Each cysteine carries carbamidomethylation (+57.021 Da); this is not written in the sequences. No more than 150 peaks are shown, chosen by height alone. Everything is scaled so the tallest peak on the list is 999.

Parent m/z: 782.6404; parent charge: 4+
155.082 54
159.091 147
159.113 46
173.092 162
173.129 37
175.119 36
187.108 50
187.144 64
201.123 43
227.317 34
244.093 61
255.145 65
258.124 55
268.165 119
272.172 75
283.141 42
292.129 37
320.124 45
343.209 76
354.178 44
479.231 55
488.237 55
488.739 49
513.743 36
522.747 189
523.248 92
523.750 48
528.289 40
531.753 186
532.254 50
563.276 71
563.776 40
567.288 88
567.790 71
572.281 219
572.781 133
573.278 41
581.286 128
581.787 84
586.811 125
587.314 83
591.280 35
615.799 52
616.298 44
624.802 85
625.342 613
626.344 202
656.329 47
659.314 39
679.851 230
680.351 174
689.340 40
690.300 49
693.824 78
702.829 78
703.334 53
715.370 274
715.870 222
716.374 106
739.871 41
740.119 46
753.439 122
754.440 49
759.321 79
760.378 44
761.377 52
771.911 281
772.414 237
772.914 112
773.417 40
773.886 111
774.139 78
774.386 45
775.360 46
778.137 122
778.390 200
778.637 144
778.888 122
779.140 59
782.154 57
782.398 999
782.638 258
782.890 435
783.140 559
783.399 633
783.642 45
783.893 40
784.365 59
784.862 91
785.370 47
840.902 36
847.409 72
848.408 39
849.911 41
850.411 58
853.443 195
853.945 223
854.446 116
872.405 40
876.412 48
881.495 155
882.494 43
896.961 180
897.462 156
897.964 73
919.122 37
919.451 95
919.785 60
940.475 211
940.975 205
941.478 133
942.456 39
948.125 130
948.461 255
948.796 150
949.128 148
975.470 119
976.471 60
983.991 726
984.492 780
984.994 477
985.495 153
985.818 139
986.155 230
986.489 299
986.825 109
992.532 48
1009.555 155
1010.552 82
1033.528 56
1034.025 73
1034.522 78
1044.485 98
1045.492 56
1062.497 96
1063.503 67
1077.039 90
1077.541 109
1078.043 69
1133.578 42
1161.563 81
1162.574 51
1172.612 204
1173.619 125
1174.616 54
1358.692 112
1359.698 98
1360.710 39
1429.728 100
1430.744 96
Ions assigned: 175.119 = y1 +R | 272.172 = y2 +P | 343.209 = y3 +A | 528.289 = y5 +GQ | 625.342 = y6 +P | 753.439 = y7 +K | 881.495 = y8 +Q | 1009.555 = y9 +Q | 1172.612 = y10 +Y | 586.811 = y10²⁺ | 1358.692 = y11 +W | 679.851 = y11²⁺ | 1429.728 = y12 +A | 715.370 = y12²⁺ | 771.911 = y13²⁺ +L | 853.443 = y14²⁺ +Y | 896.961 = y15²⁺ +S | 940.475 = y16²⁺ +S | 983.991 = y17²⁺ +S | 656.329 = y17³⁺ | 1033.528 = y18²⁺ +V | 1077.039 = y19²⁺ +S | 919.122 = y24³⁺ | 948.125 = y25³⁺ +S | 173.092 = b2 +AT | 689.340 = b6 | 760.378 = b7 +A | 847.409 = b8 +S | 975.470 = b9 +Q | 488.237 = b9²⁺ | 1062.497 = b10 +S | 531.753 = b10²⁺ | 1161.563 = b11 +V | 581.286 = b11²⁺ | 624.802 = b12²⁺ +S | 849.911 = b16²⁺ | 255.145 = y2-NH3 | 992.532 = y9-NH3 | 155.082 = b2-H2O | 268.165 = b3-H2O | 479.231 = b9-H2O²⁺ | 1044.485 = b10-H2O | 522.747 = b10-H2O²⁺ | 572.281 = b11-H2O²⁺ | 615.799 = b12-H2O²⁺ | 659.314 = b13-H2O²⁺ | 702.829 = b14-H2O²⁺ | 784.365 = b15-H2O²⁺ | 840.902 = b16-H2O²⁺ | 1133.578 = a11 | 778.137 = parent-H2O⁴⁺ | 778.390 = parent-NH3⁴⁺ | 782.638 = parent⁴⁺ | 159.113 = SV-CO internal | 173.129 = LS-CO internal | 187.108 = SV internal | 201.123 = LS internal | 258.124 = AW internal | 283.141 = PGQ internal | 292.129 = YQ internal | 354.178 = PGQA internal | 159.091 = imm W | 488.739 = b9²⁺ M+1 | 523.248 = b10-H2O²⁺ M+1 | 523.750 = b10-H2O²⁺ M+2 | 532.254 = b10²⁺ M+1 | 572.781 = b11-H2O²⁺ M+1 | 573.278 = b11-H2O²⁺ M+2 | 581.787 = b11²⁺ M+1 | 587.314 = y10²⁺ M+1 | 616.298 = b12-H2O²⁺ M+1 | 626.344 = y6 M+1 | 680.351 = y11²⁺ M+1 | 703.334 = b14-H2O²⁺ M+1 | 715.870 = y12²⁺ M+1 | 716.374 = y12²⁺ M+2 | 754.440 = y7 M+1 | 772.414 = y13²⁺ M+1 | 772.914 = y13²⁺ M+2 | 773.417 = y13²⁺ M+3 | 778.637 = parent-NH3⁴⁺ M+1 | 778.888 = parent-NH3⁴⁺ M+2 | 779.140 = parent-NH3⁴⁺ M+3 | 782.890 = parent⁴⁺ M+1 | 783.140 = parent⁴⁺ M+2 | 784.862 = b15-H2O²⁺ M+1 | 785.370 = b15-H2O²⁺ M+2 | 848.408 = b8 M+1 | 850.411 = b16²⁺ M+1 | 853.945 = y14²⁺ M+1 | 854.446 = y14²⁺ M+2 | 882.494 = y8 M+1 | 897.462 = y15²⁺ M+1 | 897.964 = y15²⁺ M+2 | 919.451 = y24³⁺ M+1 | 919.785 = y24³⁺ M+2 | 940.975 = y16²⁺ M+1 | 941.478 = y16²⁺ M+2 | 948.461 = y25³⁺ M+1 | 948.796 = y25³⁺ M+2 | 949.128 = y25³⁺ M+3 | 976.471 = b9 M+1 | 984.492 = y17²⁺ M+1 | 984.994 = y17²⁺ M+2 | 985.495 = y17²⁺ M+3 | 1010.552 = y9 M+1 | 1034.025 = y18²⁺ M+1 | 1034.522 = y18²⁺ M+2 | 1045.492 = b10-H2O M+1 | 1063.503 = b10 M+1 | 1077.541 = y19²⁺ M+1 | 1078.043 = y19²⁺ M+2 | 1162.574 = b11 M+1 | 1173.619 = y10 M+1 | 1174.616 = y10 M+2 | 1359.698 = y11 M+1 | 1360.710 = y11 M+2 | 1430.744 = y12 M+1
What it could be:
#1 ATLSCRASQSVSSSYLAWYQQKPGQAPR 0.99
Modified residues: only the fixed ones
Elemental formula: C135H211N41O43S
Calculated monoisotopic mass: 3126.5305 Da
Matched intensity: 80%
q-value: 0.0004
Stretches of unproven order: A1-T2, C5-R6, G24-Q25

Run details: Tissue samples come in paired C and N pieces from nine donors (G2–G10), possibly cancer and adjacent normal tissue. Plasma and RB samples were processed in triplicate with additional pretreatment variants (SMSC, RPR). Digestion was done with trypsin. The method of fragmentation was HCD.